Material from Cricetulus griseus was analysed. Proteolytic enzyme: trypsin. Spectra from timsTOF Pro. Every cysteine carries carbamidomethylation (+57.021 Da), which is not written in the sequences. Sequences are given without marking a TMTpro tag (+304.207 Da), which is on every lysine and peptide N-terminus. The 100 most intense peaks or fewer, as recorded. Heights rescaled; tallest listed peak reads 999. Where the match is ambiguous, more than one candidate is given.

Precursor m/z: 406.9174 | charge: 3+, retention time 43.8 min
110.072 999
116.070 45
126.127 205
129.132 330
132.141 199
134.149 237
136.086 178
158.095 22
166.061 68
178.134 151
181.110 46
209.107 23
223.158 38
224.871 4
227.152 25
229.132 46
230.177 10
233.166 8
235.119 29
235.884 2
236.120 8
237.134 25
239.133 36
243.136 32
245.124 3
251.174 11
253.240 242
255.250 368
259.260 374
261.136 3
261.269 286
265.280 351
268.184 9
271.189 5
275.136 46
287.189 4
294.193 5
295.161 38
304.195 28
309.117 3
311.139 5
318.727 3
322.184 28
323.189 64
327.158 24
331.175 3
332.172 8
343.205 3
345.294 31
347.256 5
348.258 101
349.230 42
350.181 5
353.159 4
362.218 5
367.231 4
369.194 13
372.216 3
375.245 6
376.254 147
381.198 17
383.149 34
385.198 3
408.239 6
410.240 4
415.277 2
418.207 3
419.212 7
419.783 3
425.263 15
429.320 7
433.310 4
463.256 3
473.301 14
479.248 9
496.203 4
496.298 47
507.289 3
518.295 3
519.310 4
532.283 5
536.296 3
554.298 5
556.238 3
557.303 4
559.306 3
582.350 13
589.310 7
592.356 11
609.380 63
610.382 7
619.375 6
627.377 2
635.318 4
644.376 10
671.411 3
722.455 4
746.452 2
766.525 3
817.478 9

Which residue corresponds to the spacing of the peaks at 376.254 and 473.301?
It works out to 97.047, which fits proline (P) (residue mass 97.053).

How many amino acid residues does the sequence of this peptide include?
Number of residues: 8.

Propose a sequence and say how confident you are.
APHLAHLR
P(correct): 0.99

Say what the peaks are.
imm H = 110.072 | tag reporter = 129.132 | tag reporter = 134.149 | tag reporter = 126.127 | tag reporter = 132.141 | b1 = 376.254 | a1 = 348.258 | y5 = 609.380 | y4 = 496.298 | int. HLA = 322.184 | y1-NH3 = 158.095 | y3 = 425.263 | b2 = 473.301 | b3-H2O = 592.356 | y5 M+1 = 610.382 | y6 = 746.452

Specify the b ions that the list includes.
b1 and b2.

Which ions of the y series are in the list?
y3, y4, y5 and y6.